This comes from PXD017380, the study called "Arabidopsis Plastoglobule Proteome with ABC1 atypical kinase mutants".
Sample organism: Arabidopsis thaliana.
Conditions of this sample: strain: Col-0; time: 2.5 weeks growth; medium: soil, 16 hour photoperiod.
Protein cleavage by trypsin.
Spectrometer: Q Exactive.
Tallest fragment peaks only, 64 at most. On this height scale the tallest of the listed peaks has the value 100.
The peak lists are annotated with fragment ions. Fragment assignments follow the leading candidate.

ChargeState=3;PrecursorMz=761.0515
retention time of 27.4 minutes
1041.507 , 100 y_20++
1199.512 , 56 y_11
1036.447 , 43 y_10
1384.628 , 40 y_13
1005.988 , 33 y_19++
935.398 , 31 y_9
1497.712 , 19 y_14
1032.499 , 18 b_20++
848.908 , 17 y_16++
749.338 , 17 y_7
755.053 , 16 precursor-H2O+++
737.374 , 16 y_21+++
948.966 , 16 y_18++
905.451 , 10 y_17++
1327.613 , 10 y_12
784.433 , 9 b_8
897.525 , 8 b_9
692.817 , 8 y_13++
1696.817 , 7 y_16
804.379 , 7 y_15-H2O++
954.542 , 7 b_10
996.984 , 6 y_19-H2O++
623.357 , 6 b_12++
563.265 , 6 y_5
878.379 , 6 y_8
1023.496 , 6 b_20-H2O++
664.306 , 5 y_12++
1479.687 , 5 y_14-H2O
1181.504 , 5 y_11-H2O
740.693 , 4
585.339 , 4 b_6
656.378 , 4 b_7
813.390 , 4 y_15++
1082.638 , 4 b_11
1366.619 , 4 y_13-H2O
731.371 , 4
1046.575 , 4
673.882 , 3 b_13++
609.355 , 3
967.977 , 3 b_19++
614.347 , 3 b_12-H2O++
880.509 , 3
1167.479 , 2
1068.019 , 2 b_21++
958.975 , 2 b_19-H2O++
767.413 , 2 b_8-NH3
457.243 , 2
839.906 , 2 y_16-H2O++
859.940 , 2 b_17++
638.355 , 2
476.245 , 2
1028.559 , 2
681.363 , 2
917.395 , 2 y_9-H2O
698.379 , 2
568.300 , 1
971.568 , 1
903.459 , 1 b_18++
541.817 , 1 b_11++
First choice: AKANSLAQLGKYTGEGESEEAK - 99%
PTMs: none
Molecular formula: C96H157N27O37
Calculated mass: 2280.1234 Da
Share of listed intensity explained: 95%
Residues the ladder does not order: G16-E17